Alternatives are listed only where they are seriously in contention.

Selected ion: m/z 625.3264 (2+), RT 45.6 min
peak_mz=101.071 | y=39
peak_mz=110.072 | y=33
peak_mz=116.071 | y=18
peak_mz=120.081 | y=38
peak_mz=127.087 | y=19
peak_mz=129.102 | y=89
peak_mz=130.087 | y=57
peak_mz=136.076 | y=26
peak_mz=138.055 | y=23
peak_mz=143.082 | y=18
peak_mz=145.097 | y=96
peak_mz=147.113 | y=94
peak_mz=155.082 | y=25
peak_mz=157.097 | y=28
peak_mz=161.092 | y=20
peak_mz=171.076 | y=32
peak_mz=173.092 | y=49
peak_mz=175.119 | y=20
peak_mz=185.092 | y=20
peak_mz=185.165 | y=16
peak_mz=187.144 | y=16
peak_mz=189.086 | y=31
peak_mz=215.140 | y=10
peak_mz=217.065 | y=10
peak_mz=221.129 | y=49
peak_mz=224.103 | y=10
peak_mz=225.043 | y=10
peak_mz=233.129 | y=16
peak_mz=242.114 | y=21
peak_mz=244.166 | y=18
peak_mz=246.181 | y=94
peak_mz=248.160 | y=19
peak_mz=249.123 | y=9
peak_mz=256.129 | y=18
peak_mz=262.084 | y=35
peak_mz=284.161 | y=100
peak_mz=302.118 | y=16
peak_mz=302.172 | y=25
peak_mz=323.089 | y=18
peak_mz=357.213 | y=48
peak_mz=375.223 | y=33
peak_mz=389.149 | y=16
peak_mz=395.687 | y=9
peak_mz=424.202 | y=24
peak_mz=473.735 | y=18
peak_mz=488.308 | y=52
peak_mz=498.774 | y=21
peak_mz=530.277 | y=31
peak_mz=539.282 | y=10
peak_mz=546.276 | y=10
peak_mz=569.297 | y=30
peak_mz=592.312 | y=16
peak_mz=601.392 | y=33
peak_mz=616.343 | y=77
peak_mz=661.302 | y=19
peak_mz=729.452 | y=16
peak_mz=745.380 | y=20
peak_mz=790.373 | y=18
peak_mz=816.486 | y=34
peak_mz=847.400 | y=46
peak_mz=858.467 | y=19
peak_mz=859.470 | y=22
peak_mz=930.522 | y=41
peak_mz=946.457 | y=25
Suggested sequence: TAM(ox)NSQILEVK
Match confidence: 99%
Modifications: oxidation on M3; Precursor mass error: -0.1 ppm; Protein: Zinc finger protein 292 (ZNF292, O60281); Protein positions: 1764-1774; Organism: Homo sapiens; Residues the ladder does not order: T1-A2
Peak assignments:
y1 +K	147.113
y2 +V	246.181
y3 +E	375.223
y4 +L	488.308
y5 +I	601.392
y6 +Q	729.452
y7 +S	816.486
y8 +N	930.522
y9^2+ +M(ox)	539.282
b2 +TA	173.092
y1-H2O	129.102
y1-NH3	130.087
y3-H2O	357.213
y9-H2O^2+	530.277
b2-H2O	155.082
b3-CH4SO	256.129
b3-H2O	302.118
a2	145.097
Q immonium	101.071

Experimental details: In terms of species, the sample is from Homo sapiens. The sample: strain: COLO320. The protease here was trypsin. Precursors were fragmented using HCD.